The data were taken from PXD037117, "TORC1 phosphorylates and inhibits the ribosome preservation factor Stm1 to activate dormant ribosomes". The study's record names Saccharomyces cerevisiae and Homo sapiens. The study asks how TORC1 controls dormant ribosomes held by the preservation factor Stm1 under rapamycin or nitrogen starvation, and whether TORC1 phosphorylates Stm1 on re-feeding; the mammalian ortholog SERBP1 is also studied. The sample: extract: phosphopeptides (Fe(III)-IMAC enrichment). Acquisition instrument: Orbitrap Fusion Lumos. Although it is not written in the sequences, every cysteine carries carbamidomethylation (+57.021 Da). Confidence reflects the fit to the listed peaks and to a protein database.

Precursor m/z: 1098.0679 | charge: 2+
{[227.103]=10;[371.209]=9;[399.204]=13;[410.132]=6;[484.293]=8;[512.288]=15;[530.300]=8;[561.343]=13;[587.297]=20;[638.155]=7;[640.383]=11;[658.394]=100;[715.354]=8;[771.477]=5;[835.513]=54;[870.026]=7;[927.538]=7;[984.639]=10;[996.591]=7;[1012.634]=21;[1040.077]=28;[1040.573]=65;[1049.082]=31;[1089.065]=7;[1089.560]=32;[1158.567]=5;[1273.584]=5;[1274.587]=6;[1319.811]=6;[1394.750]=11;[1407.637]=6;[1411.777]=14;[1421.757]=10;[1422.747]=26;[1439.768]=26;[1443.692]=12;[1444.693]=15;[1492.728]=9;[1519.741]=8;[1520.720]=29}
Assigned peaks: -
Sequence: unknown